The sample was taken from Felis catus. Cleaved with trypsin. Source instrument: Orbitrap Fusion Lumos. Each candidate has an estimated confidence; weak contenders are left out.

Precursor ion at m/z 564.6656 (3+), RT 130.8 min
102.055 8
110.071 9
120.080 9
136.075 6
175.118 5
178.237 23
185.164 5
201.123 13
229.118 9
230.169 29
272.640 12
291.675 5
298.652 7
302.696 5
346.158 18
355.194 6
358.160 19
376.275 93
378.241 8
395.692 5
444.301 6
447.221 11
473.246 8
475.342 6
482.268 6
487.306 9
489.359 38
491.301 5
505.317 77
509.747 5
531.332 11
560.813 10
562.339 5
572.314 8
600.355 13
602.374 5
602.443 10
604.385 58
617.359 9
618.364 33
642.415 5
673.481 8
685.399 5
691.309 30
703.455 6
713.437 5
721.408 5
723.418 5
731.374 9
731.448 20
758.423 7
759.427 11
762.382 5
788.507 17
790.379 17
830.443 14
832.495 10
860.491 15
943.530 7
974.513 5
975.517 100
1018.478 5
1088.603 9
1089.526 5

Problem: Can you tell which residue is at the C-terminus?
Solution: K = lysine.

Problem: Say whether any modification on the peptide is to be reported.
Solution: Yes, specifically a TMT 6/10/11-plex tag on the N-terminus and a TMT 6/10/11-plex tag on K11.

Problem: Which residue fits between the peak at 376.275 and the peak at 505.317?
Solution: The two peaks differ by 129.042; this matches glutamate (E), residue mass 129.043.

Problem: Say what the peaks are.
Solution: 376.28: y1 +K(+229.16), 505.32: y2 +E, 604.39: y3 +V, 302.70: y3++, 832.50: y5 +DI, 444.30: b2 +(+229.16)-TI, 531.33: b3 +S, 618.36: b4 +S, 731.45: b5 +L, 860.49: b6 +E, 975.52: b7 +D, 1088.60: b8 +I, 487.31: y2-H2O, 943.53: y6-H2O, 600.36: b4-H2O, 713.44: b5-H2O, 703.46: a5, 201.12: IS internal, 229.12: DI internal, 358.16: LED internal, 102.06: immonium E, 230.17: intact tag

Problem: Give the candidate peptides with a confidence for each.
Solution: (+229.16)-TISSLEDIVEK(+229.16)
Chance of being right: 0.99

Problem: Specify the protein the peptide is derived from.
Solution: Transmembrane protein 192 (TMEM192, A0ABI7X4A6), residues 227 to 237.